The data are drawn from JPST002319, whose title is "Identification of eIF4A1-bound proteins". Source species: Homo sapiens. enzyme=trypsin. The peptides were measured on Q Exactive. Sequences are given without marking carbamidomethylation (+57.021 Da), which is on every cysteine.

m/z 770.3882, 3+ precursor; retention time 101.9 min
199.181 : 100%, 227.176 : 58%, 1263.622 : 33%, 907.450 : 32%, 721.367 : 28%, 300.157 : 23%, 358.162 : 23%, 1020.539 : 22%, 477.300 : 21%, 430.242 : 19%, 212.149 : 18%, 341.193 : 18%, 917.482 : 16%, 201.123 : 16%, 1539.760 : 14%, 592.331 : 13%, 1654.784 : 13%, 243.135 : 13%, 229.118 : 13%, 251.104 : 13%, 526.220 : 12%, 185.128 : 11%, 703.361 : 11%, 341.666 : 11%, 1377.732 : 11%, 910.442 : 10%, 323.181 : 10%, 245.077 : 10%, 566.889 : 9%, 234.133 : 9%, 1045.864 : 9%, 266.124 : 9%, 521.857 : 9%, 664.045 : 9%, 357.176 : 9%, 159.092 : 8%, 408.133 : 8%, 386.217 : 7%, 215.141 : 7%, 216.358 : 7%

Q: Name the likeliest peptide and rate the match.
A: ILADLEDYLNELWEDK(+8)EGK(+8) (prob. 0.99)

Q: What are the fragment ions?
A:
199.181	a2
227.176	b2
1263.622	y10
907.450	y7
721.367	y6
300.157	internal-LAD
358.162	internal-DLE
1020.539	y8
477.300	y4
212.149	y2
341.193	y3
201.123	internal-DL-CO
1539.760	y12
592.331	y5
1654.784	y13
243.135	internal-LE
229.118	internal-DL
185.128	internal-LA
703.361	y6-H2O
323.181	y3-H2O
245.077	internal-ED
357.176	internal-LNE
159.092	imm. W
215.141	internal-LE-CO

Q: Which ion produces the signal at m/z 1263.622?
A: The m/z 1263.622 peak is y10, meaning the last 10 residues (NELWEDKEGK), charge 1+.